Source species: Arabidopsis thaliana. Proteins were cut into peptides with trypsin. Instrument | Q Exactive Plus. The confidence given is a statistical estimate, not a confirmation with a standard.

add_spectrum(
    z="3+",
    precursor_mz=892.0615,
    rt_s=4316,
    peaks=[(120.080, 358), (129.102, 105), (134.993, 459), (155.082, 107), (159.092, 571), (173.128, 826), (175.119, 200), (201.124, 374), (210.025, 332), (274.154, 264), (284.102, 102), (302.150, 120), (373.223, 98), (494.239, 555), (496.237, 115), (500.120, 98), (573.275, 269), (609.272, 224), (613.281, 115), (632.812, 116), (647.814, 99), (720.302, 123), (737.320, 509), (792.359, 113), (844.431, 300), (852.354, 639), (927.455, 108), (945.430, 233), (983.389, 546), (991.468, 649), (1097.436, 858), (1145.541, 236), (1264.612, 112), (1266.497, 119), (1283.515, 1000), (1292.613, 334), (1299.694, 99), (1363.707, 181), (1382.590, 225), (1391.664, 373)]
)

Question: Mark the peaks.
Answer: y1 at 175.119, y4 at 494.239, y5 at 609.272, y6 at 737.320, y7 at 852.354, y8 at 983.389, y9 at 1097.436, y10 at 1283.515, y11 at 1382.590, b2 at 201.124, b8 at 844.431, b9 at 991.468, b9(2+) at 496.237, b11 at 1145.541, b11(2+) at 573.275, b12 at 1292.613, y6-NH3 at 720.302, y10-NH3 at 1266.497, a2 at 173.128, a12 at 1264.612, internal GP at 155.082, internal PGF at 302.150, F immonium at 120.080, W immonium at 159.092

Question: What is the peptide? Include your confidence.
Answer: TVAGPRFDM(ox)PGFVWNMDQDSTMR
Confidence in the match: firm, 99%
Lower-ranked matches: -

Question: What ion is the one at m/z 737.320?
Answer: At m/z 737.320 the ion is y6, which denotes the last 6 residues (QDSTMR), charge 1+.

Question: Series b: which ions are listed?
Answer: b2, b8, b9, b11 and b12.